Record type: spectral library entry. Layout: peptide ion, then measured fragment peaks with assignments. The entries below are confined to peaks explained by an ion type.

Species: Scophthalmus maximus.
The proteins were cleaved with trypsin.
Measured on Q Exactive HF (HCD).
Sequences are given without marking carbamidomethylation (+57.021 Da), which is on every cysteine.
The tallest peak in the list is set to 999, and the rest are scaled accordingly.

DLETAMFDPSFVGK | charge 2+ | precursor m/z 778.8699
120.081 : 999 [Imm-F]
129.102 : 729 [y1-H2O]
130.087 : 249 [y1-NH3]
147.113 : 377 [y1]
201.124 : 567 [a2]
204.136 : 180 [y2]
229.118 : 268 [b2]
303.202 : 128 [y3]
358.160 : 144 [b3]
441.197 : 162 [b4-H2O]
634.354 : 510 [y6]
749.385 : 223 [y7]
878.437 : 159 [y8-H2O]
896.455 : 273 [y8]
1027.507 : 235 [y9]
1098.538 : 216 [y10]
Certainty: almost certain

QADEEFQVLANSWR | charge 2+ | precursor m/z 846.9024
120.081 : 301 [Imm-F]
159.092 : 79 [Imm-W]
172.108 : 183 [a2]
175.119 : 300 [y1]
182.093 : 93 [b2-H2O]
183.076 : 118 [b2-NH3]
200.103 : 179 [b2]
245.076 : 246 [int(DE)]
276.136 : 75 [int(FQ)]
297.119 : 123 [b3-H2O]
298.104 : 179 [b3-NH3]
315.130 : 112 [b3]
356.110 : 76 [int(DEE-H2O)]
361.200 : 89 [y2]
374.119 : 167 [int(DEE)]
426.164 : 151 [b4-H2O]
427.146 : 188 [b4-NH3]
448.230 : 167 [y3]
555.208 : 134 [b5-H2O]
556.191 : 304 [b5-NH3]
562.274 : 343 [y4]
573.222 : 108 [b5]
633.310 : 704 [y5]
703.261 : 99 [b6-NH3]
746.395 : 999 [y6]
837.898 : 974 [parent-H2O^2]
930.395 : 141 [b8-NH3]
947.419 : 72 [b8]
956.501 : 86 [y8-NH3]
973.523 : 720 [y8]
1120.590 : 621 [y9]
1249.622 : 318 [y10]
1378.678 : 165 [y11]
1493.711 : 325 [y12]
Certainty: almost certain